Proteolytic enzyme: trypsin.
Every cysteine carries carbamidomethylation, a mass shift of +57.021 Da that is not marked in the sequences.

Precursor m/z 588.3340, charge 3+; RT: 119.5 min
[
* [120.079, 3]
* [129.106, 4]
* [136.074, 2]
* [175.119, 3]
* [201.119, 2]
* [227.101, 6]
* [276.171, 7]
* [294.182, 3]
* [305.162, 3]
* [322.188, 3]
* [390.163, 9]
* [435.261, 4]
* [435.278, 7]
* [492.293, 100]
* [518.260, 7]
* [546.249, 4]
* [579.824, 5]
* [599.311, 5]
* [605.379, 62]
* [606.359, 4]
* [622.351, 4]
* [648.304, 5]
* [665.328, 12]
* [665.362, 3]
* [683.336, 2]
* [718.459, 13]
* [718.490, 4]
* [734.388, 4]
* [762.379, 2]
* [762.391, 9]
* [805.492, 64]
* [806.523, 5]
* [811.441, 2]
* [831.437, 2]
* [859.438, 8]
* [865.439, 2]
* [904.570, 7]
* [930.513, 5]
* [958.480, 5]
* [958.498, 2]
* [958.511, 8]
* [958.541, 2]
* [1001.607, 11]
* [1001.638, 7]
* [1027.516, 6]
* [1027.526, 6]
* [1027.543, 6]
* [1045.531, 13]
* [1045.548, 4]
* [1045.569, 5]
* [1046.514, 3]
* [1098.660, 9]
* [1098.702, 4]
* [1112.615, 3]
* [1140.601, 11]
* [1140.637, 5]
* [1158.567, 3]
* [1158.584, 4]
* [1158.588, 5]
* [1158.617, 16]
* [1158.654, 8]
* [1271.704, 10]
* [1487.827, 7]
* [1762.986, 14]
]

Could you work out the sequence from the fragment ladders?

The uncharged mass of the precursor at m/z 588.3340 (3+) is 1761.980 Da.

The y-ion series, read from the C-terminus, with a start of 19.018 (water plus a proton):
y1 175.119: +156.101 = R
y2 322.188: +147.069 = F
y3 435.278: +113.090 = L/I
y4 492.293: +57.015 = G
y5 605.379: +113.086 = L/I
y6 718.459: +113.080 = L/I
y7 805.492: +87.033 = S
y8 904.570: +99.078 = V
y9 1001.607: +97.037 = P
y10 1098.660: +97.053 = P
y 1487.827: +389.167 = residues not identified by this step
Difference between MH+ and the last y ion: 275.16 = a gap, perhaps F + K

Series: b; read from: N-terminus; start: a proton (1.007):
b2 276.171: +275.164 = a gap, perhaps F + K
b 665.328: +389.157 = residues not identified by this step
b 762.379: +97.051 = P
b 859.438: +97.059 = P
b 958.498: +99.060 = V
b 1045.531: +87.033 = S
b 1158.617: +113.086 = L/I
b 1271.704: +113.087 = L/I

Reading, N- to C-terminus: [275.164][389.157]PPVSLLGLFR (unresolved stretches are given as masses). L is written for L/I.

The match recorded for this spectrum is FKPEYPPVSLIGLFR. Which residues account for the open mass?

275.164: FK, 275.163 by calculation
389.157: PEY, 389.159 by calculation
Calculated mass 1761.982 Da; observed 1761.980 Da.

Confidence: firm
Peaks accounted for:
120.079,immonium F
136.074,immonium Y
175.119,y1
227.101,PE internal
276.171,b2
294.182,PPV internal
305.162,y2-NH3
322.188,y2
435.278,y3
492.293,y4
518.260,KPEY internal
605.379,y5
648.304,b5-NH3
665.328,b5
683.336,PEYPPV internal
718.459,y6
734.388,a6
762.379,b6
805.492,y7
831.437,a7
859.438,b7
904.570,y8
930.513,a8
958.498,b8
1001.607,y9
1027.526,b9-H2O
1045.531,b9
1098.660,y10
1140.601,b10-H2O
1158.617,b10
1271.704,b11
1487.827,y13
1762.986,precursor